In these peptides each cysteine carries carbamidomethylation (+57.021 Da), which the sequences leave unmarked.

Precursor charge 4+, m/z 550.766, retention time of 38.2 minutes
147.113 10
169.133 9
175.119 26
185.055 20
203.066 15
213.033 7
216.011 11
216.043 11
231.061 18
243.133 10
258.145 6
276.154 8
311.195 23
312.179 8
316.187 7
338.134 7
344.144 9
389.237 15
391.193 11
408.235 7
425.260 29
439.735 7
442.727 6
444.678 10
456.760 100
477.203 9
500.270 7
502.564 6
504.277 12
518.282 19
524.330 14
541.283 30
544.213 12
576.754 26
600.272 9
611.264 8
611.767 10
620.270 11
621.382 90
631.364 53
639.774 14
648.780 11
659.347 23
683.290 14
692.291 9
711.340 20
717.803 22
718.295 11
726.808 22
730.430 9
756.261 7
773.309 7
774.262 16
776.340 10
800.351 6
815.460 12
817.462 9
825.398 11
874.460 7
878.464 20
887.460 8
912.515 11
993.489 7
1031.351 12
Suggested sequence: RAEAGDSHEQASGSSVLELEK
Confidence: 99%
Modified residues: none; Intensity explained: 30%; Bond coverage: 12 of 20; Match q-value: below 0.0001
Marked peaks: 147.11: y1, 258.15: y2-H2O, 276.15: y2, 316.19: y5^2, 389.24: y3, 477.20: b9^2, 500.27: y4-H2O, 518.28: y4, 576.75: b11^2, 600.27: b6, 611.26: b12-H2O^2, 611.77: b12-H2O^2+i, 620.27: b12^2, 631.36: y5, 639.77: b13-H2O^2, 648.78: b13^2, 683.29: b14-H2O^2, 692.29: b14^2, 726.81: b15-H2O^2, 730.43: y6, 776.34: b16-H2O^2, 817.46: y7, 887.46: y8-NH3

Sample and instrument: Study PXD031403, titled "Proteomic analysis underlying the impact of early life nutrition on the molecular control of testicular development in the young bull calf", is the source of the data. Source species: Bos taurus. Conditions of this sample: material: testes parenchyma. Digestion of the proteins employed trypsin. Data were collected with HCD fragmentation on Q Exactive.